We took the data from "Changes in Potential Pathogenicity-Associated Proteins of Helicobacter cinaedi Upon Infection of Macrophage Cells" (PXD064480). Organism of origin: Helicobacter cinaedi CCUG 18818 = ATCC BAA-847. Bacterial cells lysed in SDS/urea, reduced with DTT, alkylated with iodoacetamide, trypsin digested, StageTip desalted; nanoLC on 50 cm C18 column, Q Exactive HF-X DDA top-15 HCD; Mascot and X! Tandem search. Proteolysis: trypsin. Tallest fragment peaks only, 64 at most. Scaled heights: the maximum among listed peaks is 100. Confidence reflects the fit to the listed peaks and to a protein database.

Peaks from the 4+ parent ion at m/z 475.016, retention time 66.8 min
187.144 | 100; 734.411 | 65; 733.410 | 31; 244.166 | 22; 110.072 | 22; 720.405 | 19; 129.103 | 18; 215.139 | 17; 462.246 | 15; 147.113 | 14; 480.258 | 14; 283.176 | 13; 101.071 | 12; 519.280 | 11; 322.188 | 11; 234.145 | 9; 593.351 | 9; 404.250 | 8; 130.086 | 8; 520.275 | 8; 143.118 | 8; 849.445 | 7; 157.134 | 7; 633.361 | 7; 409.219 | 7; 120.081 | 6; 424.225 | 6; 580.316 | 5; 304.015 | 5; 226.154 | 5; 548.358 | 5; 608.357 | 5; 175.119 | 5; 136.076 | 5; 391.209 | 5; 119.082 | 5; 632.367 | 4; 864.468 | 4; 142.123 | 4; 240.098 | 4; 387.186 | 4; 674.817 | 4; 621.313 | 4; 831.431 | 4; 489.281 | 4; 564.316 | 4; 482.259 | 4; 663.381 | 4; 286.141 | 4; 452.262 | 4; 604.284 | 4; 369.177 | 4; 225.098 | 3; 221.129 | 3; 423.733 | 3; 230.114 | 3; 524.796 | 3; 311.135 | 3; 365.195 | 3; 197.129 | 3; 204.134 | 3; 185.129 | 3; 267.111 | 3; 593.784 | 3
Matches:
- AIHSALQQALQQHNLPK - 99%
Molecular formula: C83H137N27O24; Calculated monoisotopic mass: 1896.0330 Da; Share of listed intensity explained: 32%; Cleavages seen: 10 of 16; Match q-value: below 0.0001; Taxon: Helicobacter cinaedi; Neutral mass: 1896.035 Da
Fragment matches: 244.166: y2 | 110.072: H immonium | 129.103: y1-H2O | 462.246: b5-H2O | 147.113: y1 | 480.258: b5 | 101.071: Q immonium | 322.188: b3 | 130.086: y1-NH3 | 157.134: a2 | 409.219: b4 | 424.225: y7-NH3++ | 580.316: y10-NH3++ | 226.154: y2-H2O | 608.357: y5 | 391.209: b4-H2O | 864.468: y7 | 489.281: y8++ | 452.262: a5 | 524.796: y9++ | 365.195: internal-HNL | 185.129: b2